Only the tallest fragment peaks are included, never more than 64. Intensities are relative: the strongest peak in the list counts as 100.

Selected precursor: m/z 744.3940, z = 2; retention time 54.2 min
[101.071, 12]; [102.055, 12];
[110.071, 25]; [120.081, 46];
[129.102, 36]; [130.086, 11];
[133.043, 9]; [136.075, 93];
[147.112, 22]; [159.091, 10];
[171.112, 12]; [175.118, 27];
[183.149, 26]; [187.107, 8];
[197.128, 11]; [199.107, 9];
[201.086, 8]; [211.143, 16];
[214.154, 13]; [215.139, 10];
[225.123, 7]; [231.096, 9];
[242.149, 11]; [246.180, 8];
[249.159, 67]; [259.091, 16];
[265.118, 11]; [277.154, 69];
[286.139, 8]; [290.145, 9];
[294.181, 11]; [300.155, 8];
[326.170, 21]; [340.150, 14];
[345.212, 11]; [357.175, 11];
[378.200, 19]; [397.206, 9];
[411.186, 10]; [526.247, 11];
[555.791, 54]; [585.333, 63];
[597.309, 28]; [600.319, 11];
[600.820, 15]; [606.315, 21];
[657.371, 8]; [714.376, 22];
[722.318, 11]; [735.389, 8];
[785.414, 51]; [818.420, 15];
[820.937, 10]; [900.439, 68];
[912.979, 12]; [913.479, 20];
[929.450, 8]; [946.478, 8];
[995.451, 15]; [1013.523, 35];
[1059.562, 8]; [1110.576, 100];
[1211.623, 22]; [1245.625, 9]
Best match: LYTPLDAEPVVDR
Posterior probability: 99%
Next best: none close
Elemental formula: C67H106N16O22 | Theoretical neutral mass: 1486.7668 Da | Mass error: +4.5 ppm | Share of listed intensity explained: 66% | Backbone bonds with an ion: 9 of 12 | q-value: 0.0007 | Protein: Mannosyl-oligosaccharide glucosidase (LOC116301958, A0A6P8IJU3) | Location: 74-86 | Measured neutral mass: 1486.773 Da
Peaks accounted for:
175.118: y1
290.145: y2
585.333: y5
714.376: y6
785.414: y7
900.439: y8
1013.523: y9
1110.576: y10
555.791: y10 2+
1211.623: y11
606.315: y11 2+
277.154: b2
378.200: b3
597.309: y11-H2O 2+
249.159: a2
735.389: precursor-H2O 2+
171.112: internal TP-CO
183.149: internal PL-CO
197.128: internal PV
199.107: internal TP
201.086: internal AE
211.143: internal PL
265.118: internal YT
300.155: internal LDA
326.170: internal PLD
397.206: internal PLDA
526.247: internal PLDAE
102.055: imm. E
136.075: imm. Y

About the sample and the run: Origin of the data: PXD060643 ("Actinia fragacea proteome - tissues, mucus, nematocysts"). The analysed material came from Actinia fragacea. Sample details: material: nematocysts; extract: SDT buffer protein extract, trypsin digest. The proteins underwent trypsin digestion. The data come from Q Exactive HF.